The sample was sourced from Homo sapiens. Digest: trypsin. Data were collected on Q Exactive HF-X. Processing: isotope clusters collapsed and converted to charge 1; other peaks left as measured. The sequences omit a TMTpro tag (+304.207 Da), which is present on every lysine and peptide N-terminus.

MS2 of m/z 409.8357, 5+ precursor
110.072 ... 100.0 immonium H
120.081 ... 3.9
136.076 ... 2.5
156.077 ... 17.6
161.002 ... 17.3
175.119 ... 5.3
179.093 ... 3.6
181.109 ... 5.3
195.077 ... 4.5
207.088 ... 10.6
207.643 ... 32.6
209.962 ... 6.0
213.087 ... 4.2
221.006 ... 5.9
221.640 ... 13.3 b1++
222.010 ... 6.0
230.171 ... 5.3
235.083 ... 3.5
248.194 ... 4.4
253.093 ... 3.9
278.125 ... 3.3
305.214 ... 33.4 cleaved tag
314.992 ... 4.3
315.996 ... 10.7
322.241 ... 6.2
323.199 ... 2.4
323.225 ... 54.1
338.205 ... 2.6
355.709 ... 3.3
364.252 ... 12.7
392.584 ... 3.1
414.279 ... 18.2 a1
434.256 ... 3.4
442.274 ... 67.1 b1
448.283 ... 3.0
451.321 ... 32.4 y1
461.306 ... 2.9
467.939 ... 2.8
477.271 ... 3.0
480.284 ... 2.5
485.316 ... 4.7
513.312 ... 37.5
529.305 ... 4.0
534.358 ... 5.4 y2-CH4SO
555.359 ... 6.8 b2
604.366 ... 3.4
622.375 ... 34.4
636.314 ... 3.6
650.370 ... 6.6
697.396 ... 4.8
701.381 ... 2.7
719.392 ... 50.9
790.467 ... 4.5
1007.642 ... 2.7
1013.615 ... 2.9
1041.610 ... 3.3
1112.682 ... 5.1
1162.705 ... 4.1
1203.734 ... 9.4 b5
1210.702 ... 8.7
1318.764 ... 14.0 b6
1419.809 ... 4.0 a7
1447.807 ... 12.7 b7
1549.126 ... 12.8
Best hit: HLKSEDEM[+15.9949]K (prob. 98%)
Mods: oxidation on M8
Precursor error: -1.1 ppm
From protein: Myoglobin (MB, P02144)
Stretches of unproven order: K3-E5